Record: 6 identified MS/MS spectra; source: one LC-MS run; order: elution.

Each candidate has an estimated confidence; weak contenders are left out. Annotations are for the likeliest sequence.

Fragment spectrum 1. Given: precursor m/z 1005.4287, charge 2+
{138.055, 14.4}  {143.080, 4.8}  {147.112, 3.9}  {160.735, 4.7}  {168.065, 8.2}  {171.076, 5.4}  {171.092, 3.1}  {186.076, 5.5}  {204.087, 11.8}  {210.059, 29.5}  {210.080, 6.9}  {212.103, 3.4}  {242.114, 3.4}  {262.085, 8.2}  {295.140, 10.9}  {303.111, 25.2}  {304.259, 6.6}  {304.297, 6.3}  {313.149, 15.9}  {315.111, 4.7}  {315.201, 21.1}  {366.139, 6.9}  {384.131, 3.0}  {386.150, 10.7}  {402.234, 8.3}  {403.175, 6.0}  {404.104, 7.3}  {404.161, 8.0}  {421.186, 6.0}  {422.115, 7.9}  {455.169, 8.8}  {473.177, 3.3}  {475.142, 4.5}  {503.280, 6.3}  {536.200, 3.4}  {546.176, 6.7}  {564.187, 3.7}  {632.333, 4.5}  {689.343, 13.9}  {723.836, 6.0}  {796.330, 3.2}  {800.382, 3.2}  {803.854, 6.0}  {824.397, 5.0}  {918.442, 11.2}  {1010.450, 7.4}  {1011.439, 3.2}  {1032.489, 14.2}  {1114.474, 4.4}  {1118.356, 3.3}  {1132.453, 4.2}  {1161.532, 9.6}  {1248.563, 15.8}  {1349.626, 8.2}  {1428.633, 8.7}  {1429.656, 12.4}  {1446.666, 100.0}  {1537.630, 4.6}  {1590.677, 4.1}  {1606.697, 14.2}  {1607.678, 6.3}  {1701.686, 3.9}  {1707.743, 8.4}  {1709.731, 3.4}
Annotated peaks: 147.112 y1, 315.201 y3, 402.234 y4, 503.280 y5, 689.343 y7, 918.442 y9, 1032.489 y10, 1161.532 y11, 1248.563 y12, 1349.626 y13, 1446.666 y14, 723.836 y14++, 1606.697 y15, 803.854 y15++, 1707.743 y16, 143.080 b2, 303.111 b3, 404.161 b4, 564.187 b5, 800.382 y8-NH3, 386.150 b4-H2O, 546.176 b5-H2O, 262.085 internal-C[Carbamidomethyl]T, 404.104 internal-C[Carbamidomethyl]TC[Carbamidomethyl]-H2O, 422.115 internal-C[Carbamidomethyl]TC[Carbamidomethyl]
Sequence: AAC[Carbamidomethyl]TC[Carbamidomethyl]PTSENTQGETSPAK
Probability correct: 99%
Formula: C78H128N24O34S2

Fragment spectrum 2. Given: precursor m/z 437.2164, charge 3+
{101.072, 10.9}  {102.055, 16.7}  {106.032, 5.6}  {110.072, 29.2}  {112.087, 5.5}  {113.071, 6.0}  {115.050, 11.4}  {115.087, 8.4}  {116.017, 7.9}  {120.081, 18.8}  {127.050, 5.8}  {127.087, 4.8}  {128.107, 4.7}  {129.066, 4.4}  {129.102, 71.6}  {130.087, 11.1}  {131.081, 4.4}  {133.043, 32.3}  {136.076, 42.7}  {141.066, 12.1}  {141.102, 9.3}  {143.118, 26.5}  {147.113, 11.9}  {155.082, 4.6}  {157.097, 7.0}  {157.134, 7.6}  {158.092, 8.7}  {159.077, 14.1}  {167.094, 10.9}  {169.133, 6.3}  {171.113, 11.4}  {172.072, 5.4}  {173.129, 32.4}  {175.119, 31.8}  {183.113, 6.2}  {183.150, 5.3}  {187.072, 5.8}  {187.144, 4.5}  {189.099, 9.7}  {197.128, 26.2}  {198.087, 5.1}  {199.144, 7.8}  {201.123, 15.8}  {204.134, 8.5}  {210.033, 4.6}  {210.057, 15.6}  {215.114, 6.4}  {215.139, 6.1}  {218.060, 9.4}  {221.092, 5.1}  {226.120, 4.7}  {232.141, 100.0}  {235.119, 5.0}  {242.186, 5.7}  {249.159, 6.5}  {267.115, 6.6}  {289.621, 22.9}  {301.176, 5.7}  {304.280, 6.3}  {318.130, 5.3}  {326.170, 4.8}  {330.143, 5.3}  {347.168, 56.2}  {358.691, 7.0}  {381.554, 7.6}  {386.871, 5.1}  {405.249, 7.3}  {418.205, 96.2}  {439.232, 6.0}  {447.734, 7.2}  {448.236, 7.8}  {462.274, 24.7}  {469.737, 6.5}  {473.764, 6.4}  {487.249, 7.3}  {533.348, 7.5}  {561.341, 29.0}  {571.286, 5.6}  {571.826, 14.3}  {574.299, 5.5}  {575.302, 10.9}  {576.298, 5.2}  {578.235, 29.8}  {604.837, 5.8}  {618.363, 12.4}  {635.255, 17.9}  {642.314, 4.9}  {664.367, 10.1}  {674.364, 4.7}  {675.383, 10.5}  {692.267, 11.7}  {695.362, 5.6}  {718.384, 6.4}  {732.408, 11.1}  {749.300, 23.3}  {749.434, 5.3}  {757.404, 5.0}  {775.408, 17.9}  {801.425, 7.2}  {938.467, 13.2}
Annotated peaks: 175.119 y1, 232.141 y2, 347.168 y3, 418.205 y4, 578.235 y5, 289.621 y5++, 635.255 y6, 318.130 y6++, 749.300 y8, 242.186 b2, 405.249 b3, 462.274 b4, 561.341 b5, 618.363 b6, 675.383 b7, 732.408 b8, 158.092 y1-NH3, 215.114 y2-NH3, 330.143 y3-NH3, 533.348 a5, 115.050 internal-GG, 129.102 internal-GV-CO, 157.097 internal-GV, 159.077 internal-AD-CO, 172.072 internal-GGG, 187.072 internal-AD, 218.060 internal-GC[Carbamidomethyl], 221.092 internal-YG, 112.087 R-NH3 immonium, 133.043 C(cam) immonium, 136.076 Y immonium
Sequence: KLYGVGGGC[Carbamidomethyl]ADGR
Probability correct: 99%
Formula: C54H88N18O18S

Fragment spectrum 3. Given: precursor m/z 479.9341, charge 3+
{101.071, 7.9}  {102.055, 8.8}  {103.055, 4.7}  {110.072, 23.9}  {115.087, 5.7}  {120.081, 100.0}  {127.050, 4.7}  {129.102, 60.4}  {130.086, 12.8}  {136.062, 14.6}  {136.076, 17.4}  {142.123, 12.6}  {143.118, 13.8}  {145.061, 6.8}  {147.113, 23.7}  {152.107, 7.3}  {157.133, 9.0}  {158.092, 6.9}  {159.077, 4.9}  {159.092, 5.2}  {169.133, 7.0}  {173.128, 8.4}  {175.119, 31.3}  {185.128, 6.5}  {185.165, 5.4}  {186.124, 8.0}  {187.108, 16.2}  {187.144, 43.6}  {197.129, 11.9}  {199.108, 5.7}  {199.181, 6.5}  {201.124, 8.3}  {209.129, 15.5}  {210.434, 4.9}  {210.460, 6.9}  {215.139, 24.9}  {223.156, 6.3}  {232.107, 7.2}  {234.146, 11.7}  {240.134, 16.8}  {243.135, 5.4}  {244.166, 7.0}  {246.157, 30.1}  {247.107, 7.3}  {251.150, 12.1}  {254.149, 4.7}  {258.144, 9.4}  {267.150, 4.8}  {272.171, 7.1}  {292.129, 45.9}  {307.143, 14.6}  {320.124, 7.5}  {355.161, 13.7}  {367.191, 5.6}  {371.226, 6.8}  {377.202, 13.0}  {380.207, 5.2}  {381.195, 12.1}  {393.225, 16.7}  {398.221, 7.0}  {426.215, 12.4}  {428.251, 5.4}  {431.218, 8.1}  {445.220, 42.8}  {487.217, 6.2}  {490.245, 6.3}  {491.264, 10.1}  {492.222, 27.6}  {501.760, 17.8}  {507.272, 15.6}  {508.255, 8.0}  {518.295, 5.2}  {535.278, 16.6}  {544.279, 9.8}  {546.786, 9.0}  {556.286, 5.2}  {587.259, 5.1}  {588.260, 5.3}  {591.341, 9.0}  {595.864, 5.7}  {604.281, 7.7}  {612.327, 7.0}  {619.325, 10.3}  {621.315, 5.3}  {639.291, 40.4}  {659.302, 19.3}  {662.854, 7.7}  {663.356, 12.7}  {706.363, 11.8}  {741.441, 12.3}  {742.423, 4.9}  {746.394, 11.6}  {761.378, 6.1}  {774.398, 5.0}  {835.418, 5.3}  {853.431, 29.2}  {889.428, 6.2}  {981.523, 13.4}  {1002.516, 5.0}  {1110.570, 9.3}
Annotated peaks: 147.113 y1, 377.202 y3, 591.341 y5, 706.363 y6, 853.431 y7, 981.523 y8, 491.264 y8++, 1110.570 y9, 612.327 y10++, 662.854 y11++, 215.139 b2, 129.102 y1-H2O, 130.086 y1-NH3, 258.144 y2-H2O, 835.418 y7-H2O, 546.786 y9-H2O++, 197.129 b2-H2O, 187.144 a2, 371.226 internal-IEK, 518.295 internal-IEKF, 102.055 E immonium, 120.081 F immonium
Sequence: LTIEKFDTITEK
Probability correct: 99%
Formula: C65H108N14O22
Likely co-fragmented peptide: HLFHPEQLISGKEDAANNFAR (5+, m/z 479.65): 175.119 y1, 246.157 y2, 251.150 b2, 393.225 y3, 398.221 b3, 535.278 b4, 621.315 y5, 761.378 b6, 889.428 b7, 1002.516 b8

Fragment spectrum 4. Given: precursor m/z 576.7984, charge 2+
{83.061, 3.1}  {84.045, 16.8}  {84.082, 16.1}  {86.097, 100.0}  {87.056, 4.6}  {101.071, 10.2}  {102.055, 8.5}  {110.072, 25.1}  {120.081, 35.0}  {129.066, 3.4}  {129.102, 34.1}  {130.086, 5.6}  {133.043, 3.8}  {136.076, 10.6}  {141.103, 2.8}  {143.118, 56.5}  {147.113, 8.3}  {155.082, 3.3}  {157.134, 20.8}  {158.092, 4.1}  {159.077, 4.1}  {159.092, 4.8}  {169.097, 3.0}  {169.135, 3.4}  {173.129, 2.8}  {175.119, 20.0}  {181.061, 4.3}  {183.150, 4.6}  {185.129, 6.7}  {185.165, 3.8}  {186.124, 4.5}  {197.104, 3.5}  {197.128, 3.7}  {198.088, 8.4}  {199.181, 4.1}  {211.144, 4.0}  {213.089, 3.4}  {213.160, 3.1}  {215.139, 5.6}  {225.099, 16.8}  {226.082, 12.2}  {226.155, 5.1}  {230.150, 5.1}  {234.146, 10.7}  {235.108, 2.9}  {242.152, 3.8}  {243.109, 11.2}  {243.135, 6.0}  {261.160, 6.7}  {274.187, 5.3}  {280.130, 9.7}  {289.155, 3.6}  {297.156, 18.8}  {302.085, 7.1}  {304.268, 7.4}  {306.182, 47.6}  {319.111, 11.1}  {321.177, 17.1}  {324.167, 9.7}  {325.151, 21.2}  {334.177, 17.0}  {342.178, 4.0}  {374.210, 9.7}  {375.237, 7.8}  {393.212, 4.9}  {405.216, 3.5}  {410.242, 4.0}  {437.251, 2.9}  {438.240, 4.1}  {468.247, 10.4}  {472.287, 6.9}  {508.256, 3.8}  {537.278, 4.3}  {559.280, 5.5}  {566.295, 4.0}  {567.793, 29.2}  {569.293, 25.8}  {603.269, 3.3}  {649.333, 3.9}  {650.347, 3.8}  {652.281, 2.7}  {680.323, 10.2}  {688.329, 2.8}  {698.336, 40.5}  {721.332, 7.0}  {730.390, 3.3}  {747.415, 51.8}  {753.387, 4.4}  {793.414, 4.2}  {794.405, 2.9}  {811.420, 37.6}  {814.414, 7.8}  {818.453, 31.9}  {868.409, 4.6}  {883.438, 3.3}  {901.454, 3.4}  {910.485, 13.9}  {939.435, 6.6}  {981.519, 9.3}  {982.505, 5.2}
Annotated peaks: 147.113 y1, 234.146 y2, 321.177 y3, 468.247 y4, 569.293 y5, 698.336 y6, 811.420 y7, 910.485 y8, 243.109 b2, 342.178 b3, 129.102 y1-H2O, 130.086 y1-NH3, 680.323 y6-H2O, 793.414 y7-H2O, 225.099 b2-H2O, 226.082 b2-NH3, 324.167 b3-H2O, 325.151 b3-NH3, 437.251 b4-H2O, 566.295 b5-H2O, 814.414 b7-H2O, 101.071 a1, 567.793 precursor-H2O++, 185.165 internal-VL-CO, 213.160 internal-VL, 215.139 internal-LE-CO, 235.108 internal-FS, 243.135 internal-LE, 84.045 E-H2O immonium, 84.082 K-NH3 immonium, 86.097 L/I immonium, 87.056 N immonium, 102.055 E immonium, 120.081 F immonium
Sequence: QNVLETFSSK
Probability correct: 99%
Formula: C50H81N13O18

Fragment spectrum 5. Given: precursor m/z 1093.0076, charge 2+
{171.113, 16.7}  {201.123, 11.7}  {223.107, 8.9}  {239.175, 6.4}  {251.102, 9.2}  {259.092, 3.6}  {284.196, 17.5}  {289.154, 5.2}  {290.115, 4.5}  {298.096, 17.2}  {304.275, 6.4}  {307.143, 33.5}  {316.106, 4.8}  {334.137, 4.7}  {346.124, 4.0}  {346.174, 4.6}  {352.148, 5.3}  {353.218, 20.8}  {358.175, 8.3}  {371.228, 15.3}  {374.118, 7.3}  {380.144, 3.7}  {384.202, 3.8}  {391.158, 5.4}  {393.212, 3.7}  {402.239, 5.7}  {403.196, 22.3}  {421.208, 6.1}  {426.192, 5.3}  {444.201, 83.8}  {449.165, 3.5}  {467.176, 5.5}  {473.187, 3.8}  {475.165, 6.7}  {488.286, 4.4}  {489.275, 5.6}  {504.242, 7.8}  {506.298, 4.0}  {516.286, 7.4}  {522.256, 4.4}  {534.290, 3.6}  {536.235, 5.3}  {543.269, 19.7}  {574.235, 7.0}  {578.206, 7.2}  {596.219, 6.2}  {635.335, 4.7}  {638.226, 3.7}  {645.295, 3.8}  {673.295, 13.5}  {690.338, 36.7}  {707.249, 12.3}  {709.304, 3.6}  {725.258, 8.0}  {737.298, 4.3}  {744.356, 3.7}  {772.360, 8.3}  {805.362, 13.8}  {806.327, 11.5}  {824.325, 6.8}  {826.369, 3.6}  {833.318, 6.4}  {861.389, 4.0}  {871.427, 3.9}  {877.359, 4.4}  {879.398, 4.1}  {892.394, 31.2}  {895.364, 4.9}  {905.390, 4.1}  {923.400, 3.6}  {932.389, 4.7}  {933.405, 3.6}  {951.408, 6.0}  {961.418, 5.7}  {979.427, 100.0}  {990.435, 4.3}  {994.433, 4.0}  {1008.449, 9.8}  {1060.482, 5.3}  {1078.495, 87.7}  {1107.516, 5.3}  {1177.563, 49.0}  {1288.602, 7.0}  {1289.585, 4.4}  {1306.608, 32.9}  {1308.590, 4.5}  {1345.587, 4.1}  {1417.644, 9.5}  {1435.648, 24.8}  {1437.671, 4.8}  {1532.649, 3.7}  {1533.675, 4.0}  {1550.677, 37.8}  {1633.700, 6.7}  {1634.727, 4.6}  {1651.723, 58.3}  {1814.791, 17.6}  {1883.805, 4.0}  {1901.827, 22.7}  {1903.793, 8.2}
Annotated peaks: 307.143 y2, 444.201 y3, 543.269 y4, 690.338 y5, 805.362 y6, 892.394 y7, 979.427 y8, 1078.495 y9, 1177.563 y10, 1306.608 y11, 1435.648 y12, 1550.677 y13, 1651.723 y14, 826.369 y14++, 1814.791 y15, 1901.827 y16, 951.408 y16++, 171.113 b2, 284.196 b3, 371.228 b4, 534.290 b5, 635.335 b6, 1008.449 b9, 1107.516 b10, 290.115 y2-NH3, 426.192 y3-H2O, 961.418 y8-H2O, 1060.482 y9-H2O, 1288.602 y11-H2O, 1289.585 y11-NH3, 645.295 y11-NH3++, 1417.644 y12-H2O, 1633.700 y14-H2O, 1883.805 y16-H2O, 353.218 b4-H2O, 861.389 b8-H2O, 990.435 b9-H2O, 506.298 a5, 201.123 internal-IS, 223.107 internal-SY-CO, 251.102 internal-SY, 259.092 internal-EE, 298.096 internal-HC[Carbamidomethyl], 334.137 internal-SYT-H2O, 346.124 internal-TDE, 352.148 internal-SYT, 374.118 internal-DEE, 380.144 internal-YTD, 384.202 internal-FVH, 467.176 internal-SYTD, 473.187 internal-DEEV, 475.165 internal-TDEE
Sequence: GIISYTDEEVVSSDFVHC[Carbamidomethyl]K
Probability correct: 99%
Formula: C95H145N23O34S

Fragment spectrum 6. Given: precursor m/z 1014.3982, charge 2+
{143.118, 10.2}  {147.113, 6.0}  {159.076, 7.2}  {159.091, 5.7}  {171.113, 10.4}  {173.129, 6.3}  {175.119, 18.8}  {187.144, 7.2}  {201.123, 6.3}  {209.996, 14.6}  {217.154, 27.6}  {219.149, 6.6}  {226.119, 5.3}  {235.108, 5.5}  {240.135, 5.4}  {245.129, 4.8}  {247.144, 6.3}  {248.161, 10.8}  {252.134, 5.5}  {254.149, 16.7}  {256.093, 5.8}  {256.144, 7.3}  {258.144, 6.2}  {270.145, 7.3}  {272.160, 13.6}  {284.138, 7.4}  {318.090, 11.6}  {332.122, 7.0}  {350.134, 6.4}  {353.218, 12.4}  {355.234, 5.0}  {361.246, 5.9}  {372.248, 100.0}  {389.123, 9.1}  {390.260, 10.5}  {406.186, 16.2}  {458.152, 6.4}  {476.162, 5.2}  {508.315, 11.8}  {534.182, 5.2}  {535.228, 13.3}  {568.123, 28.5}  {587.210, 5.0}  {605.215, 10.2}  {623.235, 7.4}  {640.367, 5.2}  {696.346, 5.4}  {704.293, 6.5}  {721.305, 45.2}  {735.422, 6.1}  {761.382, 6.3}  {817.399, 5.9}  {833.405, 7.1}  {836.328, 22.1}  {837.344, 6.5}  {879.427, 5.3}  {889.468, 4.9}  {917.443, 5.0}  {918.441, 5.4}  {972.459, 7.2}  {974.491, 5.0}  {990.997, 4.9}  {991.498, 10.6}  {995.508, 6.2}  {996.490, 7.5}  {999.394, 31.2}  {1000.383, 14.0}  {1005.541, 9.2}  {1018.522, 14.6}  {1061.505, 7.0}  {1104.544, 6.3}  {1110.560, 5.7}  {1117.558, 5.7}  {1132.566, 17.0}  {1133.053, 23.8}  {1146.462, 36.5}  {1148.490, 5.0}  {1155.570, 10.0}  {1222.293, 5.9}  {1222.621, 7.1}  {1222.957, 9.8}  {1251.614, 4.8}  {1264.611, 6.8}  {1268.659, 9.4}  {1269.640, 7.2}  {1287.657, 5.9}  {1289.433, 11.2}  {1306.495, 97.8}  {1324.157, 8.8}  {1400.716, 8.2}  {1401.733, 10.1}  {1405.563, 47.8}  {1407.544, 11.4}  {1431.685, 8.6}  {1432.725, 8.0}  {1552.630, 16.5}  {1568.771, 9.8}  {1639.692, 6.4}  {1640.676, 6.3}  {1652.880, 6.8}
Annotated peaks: 175.119 y1, 406.186 y3, 535.228 y4, 721.305 y5, 836.328 y6, 999.394 y7, 1146.462 y8, 1306.495 y9, 1405.563 y10, 1552.630 y11, 159.076 b2, 389.123 b4, 476.162 b5, 623.235 b6, 256.093 b3-H2O, 458.152 b5-H2O, 605.215 b6-H2O, 704.293 b7-H2O, 318.090 internal-SDD, 332.122 internal-DSF-H2O, 350.134 internal-DSF, 159.091 W immonium
Sequence: ASDDSFVC[Carbamidomethyl]FYDWEAC[Carbamidomethyl]R
Probability correct: 99%
Formula: C88H118N22O30S2

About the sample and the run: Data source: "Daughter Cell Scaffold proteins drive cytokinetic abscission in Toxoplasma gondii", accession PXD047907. Origin (species): Toxoplasma gondii GT1. The study characterises Daughter Cell Scaffold proteins (DCS1, DCS2, PP2A-B2/DCS3) needed for cytokinetic abscission in Toxoplasma gondii tachyzoites. HA-tagged auxin-degradable strains and the parental Tir1 strain were used in anti-HA co-immunoprecipitations, with input and bound fractions analysed by mass spectrometry to find interacting partners. Conditions of this sample: material: tachyzoites. The protein sample was treated with trypsin for digestion. Data acquired on Q Exactive.